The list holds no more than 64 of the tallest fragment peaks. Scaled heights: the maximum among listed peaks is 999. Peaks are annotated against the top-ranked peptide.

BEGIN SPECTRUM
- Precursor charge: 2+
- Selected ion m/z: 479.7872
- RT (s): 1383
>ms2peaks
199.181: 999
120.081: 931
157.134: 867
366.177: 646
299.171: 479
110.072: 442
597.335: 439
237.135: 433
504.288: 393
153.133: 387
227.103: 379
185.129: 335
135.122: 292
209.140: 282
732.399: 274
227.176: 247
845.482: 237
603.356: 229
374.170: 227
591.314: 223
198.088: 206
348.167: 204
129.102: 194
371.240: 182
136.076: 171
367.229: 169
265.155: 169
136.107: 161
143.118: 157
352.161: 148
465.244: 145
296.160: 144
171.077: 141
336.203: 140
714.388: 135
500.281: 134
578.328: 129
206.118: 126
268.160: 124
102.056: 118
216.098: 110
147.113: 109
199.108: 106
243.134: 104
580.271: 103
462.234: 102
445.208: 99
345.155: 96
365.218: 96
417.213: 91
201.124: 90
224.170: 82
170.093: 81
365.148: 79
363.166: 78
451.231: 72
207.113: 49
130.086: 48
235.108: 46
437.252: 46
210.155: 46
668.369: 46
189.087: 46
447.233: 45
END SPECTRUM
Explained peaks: 153.133 (y1); 268.160 (y2); 367.229 (y3); 504.288 (y4); 603.356 (y5); 732.399 (y6); 845.482 (y7); 227.176 (b2); 135.122 (y1-H2O); 136.107 (y1-NH3); 714.388 (y6-H2O); 199.181 (a2); 336.203 (VHV internal); 348.167 (EVH-H2O internal); 352.161 (HVD internal); 366.177 (EVH internal); 451.231 (VHVD internal); 465.244 (EVHV internal); 102.056 (imm E); 110.072 (imm H)
What it could be:
- ILEVHVDK(+6.02) - confident, 99%
Chemical formula: C37[13C]6H73N11O13 | Precursor error: +0.8 ppm | Explained intensity: 41% | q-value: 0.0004 | Observed mass: 957.560 Da

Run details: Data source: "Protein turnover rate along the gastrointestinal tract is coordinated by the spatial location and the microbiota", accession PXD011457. Sample organism: Mus musculus. The sample: treatment: germ-free. The proteins underwent trypsin digestion. Acquired with HCD fragmentation.